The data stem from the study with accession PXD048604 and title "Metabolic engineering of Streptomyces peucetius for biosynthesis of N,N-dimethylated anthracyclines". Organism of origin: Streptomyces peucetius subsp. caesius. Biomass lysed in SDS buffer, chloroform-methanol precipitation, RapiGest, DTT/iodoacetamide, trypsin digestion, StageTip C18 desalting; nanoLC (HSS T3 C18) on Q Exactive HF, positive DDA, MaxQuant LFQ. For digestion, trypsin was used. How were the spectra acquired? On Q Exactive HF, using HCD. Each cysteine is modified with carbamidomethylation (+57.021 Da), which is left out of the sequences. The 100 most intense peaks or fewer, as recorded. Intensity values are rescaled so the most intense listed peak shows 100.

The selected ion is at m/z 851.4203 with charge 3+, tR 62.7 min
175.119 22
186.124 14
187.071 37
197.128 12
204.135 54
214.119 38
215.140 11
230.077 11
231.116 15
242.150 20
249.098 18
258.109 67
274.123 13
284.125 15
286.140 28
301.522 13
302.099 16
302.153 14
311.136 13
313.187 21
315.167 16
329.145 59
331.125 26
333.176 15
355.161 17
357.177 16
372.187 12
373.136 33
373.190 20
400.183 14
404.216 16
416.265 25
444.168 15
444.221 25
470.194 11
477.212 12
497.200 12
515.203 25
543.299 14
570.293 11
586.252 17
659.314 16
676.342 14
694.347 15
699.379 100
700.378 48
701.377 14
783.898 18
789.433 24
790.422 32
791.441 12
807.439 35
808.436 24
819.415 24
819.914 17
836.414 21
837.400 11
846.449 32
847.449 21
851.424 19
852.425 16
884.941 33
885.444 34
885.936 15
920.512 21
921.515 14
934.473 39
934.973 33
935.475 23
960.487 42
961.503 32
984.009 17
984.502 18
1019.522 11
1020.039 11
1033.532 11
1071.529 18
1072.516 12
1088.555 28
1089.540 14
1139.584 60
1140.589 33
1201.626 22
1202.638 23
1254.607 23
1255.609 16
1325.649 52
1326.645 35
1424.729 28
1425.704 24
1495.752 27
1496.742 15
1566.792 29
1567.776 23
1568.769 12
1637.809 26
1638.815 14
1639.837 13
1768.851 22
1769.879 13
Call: AAADADAVVMAAAVADFRPATYAEGK
ID confidence: confident
Modifications: none
Molecular formula: C111H174N30O37S
Calculated monoisotopic mass: 2551.2377 Da
Mass error: +0.5 ppm
Share of listed intensity explained: 53%
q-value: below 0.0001
Residues the ladder does not order: F17-R18, P19-Y22, G25-K26
Fragment annotation:
204.135 → y2
333.176 → y3
404.216 → y4
836.414 → y8
1139.584 → y10
570.293 → y10^2+
1254.607 → y11
1325.649 → y12
1424.729 → y13
1495.752 → y14
1566.792 → y15
783.898 → y15^2+
1637.809 → y16
819.415 → y16^2+
1768.851 → y17
884.941 → y17^2+
934.473 → y18^2+
984.009 → y19^2+
1019.522 → y20^2+
214.119 → b3
329.145 → b4
400.183 → b5
515.203 → b6
586.252 → b7
315.167 → y3-18
311.136 → b4-18
497.200 → b6-18
186.124 → a3
372.187 → a5
851.424 → parent^3+
242.150 → int AAV
258.109 → int AAD
274.123 → int MAA
286.140 → int DAV
302.099 → int DAD
302.153 → int VMA
313.187 → int AAAV
357.177 → int ADAV
373.136 → int ADAD
373.190 → int VMAA
819.914 → y16^2+ isotope
885.444 → y17^2+ isotope
934.973 → y18^2+ isotope
935.475 → y18^2+ 2nd isotope
1140.589 → y10 isotope
1255.609 → y11 isotope
1326.645 → y12 isotope
1638.815 → y16 isotope
Probable co-eluting peptide: QHVESLILTNDVLQNFPADQLR (3+), giving y1 175.119, b6 694.347, y6 699.379, b7 807.439, y7 846.449, y8 960.487, y10 1201.626